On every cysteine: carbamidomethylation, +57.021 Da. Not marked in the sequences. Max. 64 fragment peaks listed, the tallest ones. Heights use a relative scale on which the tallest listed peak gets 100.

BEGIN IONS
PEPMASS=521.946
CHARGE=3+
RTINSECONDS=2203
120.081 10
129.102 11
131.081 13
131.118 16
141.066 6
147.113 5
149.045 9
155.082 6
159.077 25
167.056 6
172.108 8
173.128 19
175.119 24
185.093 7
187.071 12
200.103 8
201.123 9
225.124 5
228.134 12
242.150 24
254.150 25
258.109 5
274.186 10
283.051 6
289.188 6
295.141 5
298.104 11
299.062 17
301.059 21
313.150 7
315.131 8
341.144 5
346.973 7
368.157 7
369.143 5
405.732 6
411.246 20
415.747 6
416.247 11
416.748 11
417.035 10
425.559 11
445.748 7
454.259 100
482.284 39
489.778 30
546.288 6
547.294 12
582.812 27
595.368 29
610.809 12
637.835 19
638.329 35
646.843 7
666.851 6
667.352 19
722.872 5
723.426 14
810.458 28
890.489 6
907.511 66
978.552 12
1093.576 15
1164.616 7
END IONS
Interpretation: ASLQADAPSQLAHVR
Estimated confidence: 99%
Mods: none
Theoretical neutral mass: 1562.8165 Da
Intensity explained: 73%
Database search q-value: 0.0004
Source protein: Apolipoprotein A-I (LOC127362115, A0A8P4GDQ8)
Residues: 19-33
Measured neutral mass: 1562.816 Da
Order not fixed by the main ion series: A1-S2
Ions assigned:
- 131.081: a2
- 141.066: b2-H2O
- 159.077: b2
- 172.108: QA-CO internal
- 173.128: SL-CO internal
- 175.119: y1
- 185.093: PS internal
- 187.071: AD internal
- 200.103: QA internal
- 201.123: SL internal
- 242.150: LQ internal
- 254.150: b3-H2O
- 258.109: ADA internal
- 274.186: y2
- 295.141: PSQ-H2O internal
- 313.150: PSQ internal
- 315.131: QAD internal
- 405.732: y7²⁺
- 411.246: y3
- 445.748: y8-NH3²⁺
- 454.259: y8²⁺
- 482.284: y4
- 489.778: y9²⁺
- 547.294: y10²⁺
- 582.812: y11²⁺
- 595.368: y5
- 637.835: y12-H2O²⁺
- 638.329: y12-NH3²⁺
- 646.843: y12²⁺
- 723.426: y6
- 810.458: y7
- 890.489: y8-NH3
- 907.511: y8
- 978.552: y9
- 1093.576: y10
- 1164.616: y11

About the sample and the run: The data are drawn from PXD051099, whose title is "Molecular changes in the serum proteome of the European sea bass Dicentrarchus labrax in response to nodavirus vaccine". Sample species: Dicentrarchus labrax. The digesting enzyme was trypsin. Instrument: Orbitrap Exploris 480.